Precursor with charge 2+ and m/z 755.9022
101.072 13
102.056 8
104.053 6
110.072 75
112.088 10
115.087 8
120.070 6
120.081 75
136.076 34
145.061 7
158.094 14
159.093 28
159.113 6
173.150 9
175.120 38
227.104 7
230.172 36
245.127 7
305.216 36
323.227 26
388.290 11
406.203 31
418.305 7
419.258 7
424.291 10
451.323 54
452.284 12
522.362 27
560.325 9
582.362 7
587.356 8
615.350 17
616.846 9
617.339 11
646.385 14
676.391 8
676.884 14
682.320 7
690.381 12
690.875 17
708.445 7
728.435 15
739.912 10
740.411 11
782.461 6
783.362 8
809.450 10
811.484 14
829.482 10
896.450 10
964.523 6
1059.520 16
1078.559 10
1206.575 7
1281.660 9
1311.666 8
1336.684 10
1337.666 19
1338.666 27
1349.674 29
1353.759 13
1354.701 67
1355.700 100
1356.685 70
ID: [TMTpro]-FYLTFEGSSR - high
Modifications: a TMTpro tag on the N-terminus; Chemical formula: C64[13C]7H104N14[15N]2O20; Monoisotopic mass: 1509.7788 Da; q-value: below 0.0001; Neutral mass: 1509.790 Da
Peak identities:
101.072 13 none
102.056 8 Imm-E
104.053 6 none
110.072 75 none
112.088 10 Imm-R-NH3
115.087 8 none
120.070 6 none
120.081 75 Imm-F
136.076 34 Imm-Y
145.061 7 none
158.094 14 y1-NH3
159.093 28 none
159.113 6 none
173.150 9 none
175.120 38 y1
227.104 7 none
230.172 36 none
245.127 7 y2-NH3
305.216 36 tag ion
323.227 26 none
388.290 11 none
406.203 31 y4
418.305 7 none
419.258 7 none
424.291 10 a1
451.323 54 none
452.284 12 b1
522.362 27 none
560.325 9 none
582.362 7 none
587.356 8 a2
615.350 17 b2
616.846 9 none
617.339 11 none
646.385 14 none
676.391 8 none
676.884 14 none
682.320 7 y6
690.381 12 none
690.875 17 none
708.445 7 none
728.435 15 b3
739.912 10 none
740.411 11 none
782.461 6 none
783.362 8 y7
809.450 10 none
811.484 14 none
829.482 10 b4
896.450 10 y8
964.523 6 none
1059.520 16 y9
1078.559 10 none
1206.575 7 none
1281.660 9 none
1311.666 8 none
1336.684 10 b9
1337.666 19 none
1338.666 27 none
1349.674 29 none
1353.759 13 none
1354.701 67 none
1355.700 100 none
1356.685 70 none

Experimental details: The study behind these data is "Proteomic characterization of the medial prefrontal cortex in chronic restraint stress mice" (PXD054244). The sample material stems from Mus musculus. Peptides were generated by digestion with trypsin. Instrument used: Orbitrap Fusion Lumos.